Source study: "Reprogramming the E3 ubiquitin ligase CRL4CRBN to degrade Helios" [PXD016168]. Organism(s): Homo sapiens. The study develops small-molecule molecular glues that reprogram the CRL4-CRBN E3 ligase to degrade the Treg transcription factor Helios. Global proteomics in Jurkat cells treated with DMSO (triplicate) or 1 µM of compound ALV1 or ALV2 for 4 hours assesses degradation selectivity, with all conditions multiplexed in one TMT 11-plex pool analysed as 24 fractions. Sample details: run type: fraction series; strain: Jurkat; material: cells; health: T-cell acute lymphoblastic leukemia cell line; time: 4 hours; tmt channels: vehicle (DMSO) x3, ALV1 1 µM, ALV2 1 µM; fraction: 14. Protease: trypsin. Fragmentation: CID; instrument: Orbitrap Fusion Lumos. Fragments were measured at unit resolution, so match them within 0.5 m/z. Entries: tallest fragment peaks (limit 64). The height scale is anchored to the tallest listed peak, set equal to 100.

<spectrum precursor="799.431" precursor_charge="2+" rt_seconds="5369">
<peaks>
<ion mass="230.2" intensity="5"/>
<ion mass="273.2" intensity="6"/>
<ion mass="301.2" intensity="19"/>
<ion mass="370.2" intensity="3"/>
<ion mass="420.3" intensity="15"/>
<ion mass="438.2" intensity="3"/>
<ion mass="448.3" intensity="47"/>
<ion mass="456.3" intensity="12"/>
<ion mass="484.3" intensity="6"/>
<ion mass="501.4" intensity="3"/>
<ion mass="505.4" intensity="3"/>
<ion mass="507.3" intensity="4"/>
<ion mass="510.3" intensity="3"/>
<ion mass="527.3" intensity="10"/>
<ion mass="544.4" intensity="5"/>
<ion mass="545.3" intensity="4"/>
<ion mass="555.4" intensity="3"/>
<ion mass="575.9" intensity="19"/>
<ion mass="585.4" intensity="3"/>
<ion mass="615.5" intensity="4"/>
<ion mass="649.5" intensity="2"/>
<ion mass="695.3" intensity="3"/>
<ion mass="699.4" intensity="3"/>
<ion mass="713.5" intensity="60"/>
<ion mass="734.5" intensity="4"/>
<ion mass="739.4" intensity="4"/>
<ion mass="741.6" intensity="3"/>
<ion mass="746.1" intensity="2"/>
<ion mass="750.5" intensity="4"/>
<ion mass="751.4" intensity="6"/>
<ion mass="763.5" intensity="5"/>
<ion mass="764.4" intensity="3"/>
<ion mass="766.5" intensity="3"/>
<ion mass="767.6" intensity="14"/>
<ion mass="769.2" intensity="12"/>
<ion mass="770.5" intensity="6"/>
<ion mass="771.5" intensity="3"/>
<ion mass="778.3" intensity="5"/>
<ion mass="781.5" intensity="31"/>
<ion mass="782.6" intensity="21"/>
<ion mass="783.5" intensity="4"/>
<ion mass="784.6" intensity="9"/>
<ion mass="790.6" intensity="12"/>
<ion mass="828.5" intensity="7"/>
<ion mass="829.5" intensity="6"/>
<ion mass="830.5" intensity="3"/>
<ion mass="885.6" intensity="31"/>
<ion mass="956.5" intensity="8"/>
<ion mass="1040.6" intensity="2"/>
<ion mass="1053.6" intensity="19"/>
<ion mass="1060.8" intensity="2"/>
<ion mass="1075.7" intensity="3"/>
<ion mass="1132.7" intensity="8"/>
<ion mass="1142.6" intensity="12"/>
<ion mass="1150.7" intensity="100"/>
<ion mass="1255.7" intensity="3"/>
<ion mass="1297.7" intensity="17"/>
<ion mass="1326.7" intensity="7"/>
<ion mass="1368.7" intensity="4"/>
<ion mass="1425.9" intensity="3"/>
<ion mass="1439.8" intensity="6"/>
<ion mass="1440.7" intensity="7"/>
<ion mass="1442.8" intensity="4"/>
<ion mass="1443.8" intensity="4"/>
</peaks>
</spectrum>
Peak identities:
273.2 a1
301.2 b1
420.3 a2
438.2 y4-H2O
448.3 b2
456.3 y4
527.3 b3-H2O
545.3 b3
575.9 y12(2+)
585.4 y5
649.5 y13(2+)
699.4 b5
713.5 y7
770.5 b6
771.5 b6 isotope
790.6 precursor-H2O(2+)
828.5 y8
885.6 b7
956.5 y10
1053.6 y11
1132.7 y12-H2O
1142.6 b10
1150.7 y12
1255.7 b11
1297.7 y13
1326.7 b12
Interpretation: [TMT6plex]-AFPPGADGAELAPR, probability 99%
Mods: a TMT 6/10/11-plex tag on the N-terminus | Theoretical neutral mass: 1596.8463 Da | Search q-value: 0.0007 | Source protein: Coiled-coil domain-containing protein 117 (CCDC117, Q8IWD4) | Neutral mass: 1596.847 Da | Order not fixed by the main ion series: G8-A9, P13-R14